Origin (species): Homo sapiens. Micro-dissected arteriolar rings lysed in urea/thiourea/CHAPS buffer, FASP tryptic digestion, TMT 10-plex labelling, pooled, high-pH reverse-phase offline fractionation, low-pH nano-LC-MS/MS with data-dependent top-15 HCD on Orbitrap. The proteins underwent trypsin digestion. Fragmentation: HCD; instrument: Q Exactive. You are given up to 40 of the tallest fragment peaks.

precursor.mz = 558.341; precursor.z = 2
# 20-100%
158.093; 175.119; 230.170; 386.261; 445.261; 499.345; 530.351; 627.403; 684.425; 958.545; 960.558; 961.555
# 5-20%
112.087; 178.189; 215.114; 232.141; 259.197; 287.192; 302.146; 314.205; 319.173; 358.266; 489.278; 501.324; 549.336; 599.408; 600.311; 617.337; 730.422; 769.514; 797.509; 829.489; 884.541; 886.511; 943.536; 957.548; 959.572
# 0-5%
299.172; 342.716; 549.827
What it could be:
1. [TMT6plex]-GVLQGLSGR: 99%
Molecular formula: C45[13C]4H87N14[15N]O14; Matched intensity: 55%; Bonds covered: 8 of 8; Species: Homo sapiens; Neutral mass: 1114.667 Da
Assignments: 112.09: imm. R-NH3, 158.09: y1-NH3, 175.12: y1, 215.11: y2-NH3, 230.17: tag ion, 232.14: y2, 259.20: a1, 287.19: b1, 299.17: int. LQG, 302.15: y3-NH3, 319.17: y3, 358.27: a2, 386.26: b2, 489.28: y5, 499.35: b3, 549.34: parent-H2O 2+, 549.83: parent-NH3 2+, 599.41: a4, 600.31: y6-NH3, 617.34: y6, 627.40: b4, 684.43: b5, 730.42: y7, 769.51: a6, 797.51: b6, 829.49: y8, 884.54: b7